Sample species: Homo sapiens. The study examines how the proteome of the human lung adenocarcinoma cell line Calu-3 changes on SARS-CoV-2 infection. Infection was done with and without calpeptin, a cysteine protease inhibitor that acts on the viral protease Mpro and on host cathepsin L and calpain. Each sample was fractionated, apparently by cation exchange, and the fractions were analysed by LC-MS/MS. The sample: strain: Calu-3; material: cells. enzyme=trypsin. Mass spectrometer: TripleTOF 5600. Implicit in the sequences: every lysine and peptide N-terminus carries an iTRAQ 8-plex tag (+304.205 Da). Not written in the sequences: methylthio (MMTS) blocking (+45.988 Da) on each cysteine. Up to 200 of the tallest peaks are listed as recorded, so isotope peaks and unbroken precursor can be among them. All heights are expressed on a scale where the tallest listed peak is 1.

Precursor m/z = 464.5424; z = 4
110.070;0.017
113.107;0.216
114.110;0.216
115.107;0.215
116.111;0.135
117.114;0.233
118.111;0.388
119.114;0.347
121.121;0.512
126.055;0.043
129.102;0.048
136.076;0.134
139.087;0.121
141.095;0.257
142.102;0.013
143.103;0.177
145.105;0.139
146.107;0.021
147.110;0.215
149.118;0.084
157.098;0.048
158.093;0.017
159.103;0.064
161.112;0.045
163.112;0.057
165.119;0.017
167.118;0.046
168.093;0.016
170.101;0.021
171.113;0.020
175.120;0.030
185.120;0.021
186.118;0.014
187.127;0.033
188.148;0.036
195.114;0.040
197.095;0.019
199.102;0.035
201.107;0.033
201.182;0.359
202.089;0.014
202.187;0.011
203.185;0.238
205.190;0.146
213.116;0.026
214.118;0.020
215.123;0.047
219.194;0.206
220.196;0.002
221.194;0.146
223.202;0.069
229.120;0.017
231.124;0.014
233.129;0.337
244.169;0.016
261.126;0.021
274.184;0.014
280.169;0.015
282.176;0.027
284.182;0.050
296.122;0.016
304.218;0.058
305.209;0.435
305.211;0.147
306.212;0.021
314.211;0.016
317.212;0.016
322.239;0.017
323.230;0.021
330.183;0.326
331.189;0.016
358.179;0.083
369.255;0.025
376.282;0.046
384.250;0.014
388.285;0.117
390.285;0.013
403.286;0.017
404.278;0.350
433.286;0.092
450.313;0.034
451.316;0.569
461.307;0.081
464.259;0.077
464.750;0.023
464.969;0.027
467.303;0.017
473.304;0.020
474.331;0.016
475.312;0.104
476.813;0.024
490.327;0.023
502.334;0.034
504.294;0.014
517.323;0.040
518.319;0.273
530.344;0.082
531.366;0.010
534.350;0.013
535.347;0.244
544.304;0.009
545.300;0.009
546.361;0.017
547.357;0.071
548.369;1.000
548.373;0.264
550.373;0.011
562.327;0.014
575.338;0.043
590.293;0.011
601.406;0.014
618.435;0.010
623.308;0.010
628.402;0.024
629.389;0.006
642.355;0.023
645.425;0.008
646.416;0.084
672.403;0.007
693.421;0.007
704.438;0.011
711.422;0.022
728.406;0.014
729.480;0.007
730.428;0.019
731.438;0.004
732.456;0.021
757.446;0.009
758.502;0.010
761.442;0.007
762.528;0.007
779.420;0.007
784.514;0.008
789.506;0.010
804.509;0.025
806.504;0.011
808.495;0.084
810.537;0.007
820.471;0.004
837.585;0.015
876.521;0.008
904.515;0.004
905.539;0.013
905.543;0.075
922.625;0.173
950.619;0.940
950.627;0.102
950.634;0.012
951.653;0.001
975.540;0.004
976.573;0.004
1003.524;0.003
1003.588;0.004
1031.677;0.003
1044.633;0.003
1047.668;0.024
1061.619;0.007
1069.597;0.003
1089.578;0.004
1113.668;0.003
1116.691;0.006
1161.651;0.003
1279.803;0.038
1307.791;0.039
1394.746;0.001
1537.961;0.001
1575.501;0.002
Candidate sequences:
* VNKPPYPK: almost certain
Modified residues: only the fixed ones
Formula: C66[13C]21H143N20[15N]3O20
Monoisotopic mass: 1854.1495 Da
Precursor mass error: -4.9 ppm
Intensity explained: 36%
Backbone bonds with an ion: 7 of 7
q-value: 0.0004
Precursor neutral mass: 1854.140 Da
Fragment annotation: y1+ 451.316, y2+ 548.373, y3+ 711.422, y4+ 808.495, y5+ 905.543, b1+ 404.278, b2+ 518.319, b3+ 950.627, b4+ 1047.668, b6+ 1307.791, y3-H2O+ 693.421, b3-NH3++ 467.303, a1+ 376.282, a2+ 490.327, a3+ 922.625, a6+ 1279.803, Imm-Y 136.076, tag ion 305.211, reporter ion 113.107, reporter ion 114.110, reporter ion 115.107, reporter ion 116.111, reporter ion 117.114, reporter ion 118.111, reporter ion 119.114, reporter ion 121.121, tag ion isotope 306.212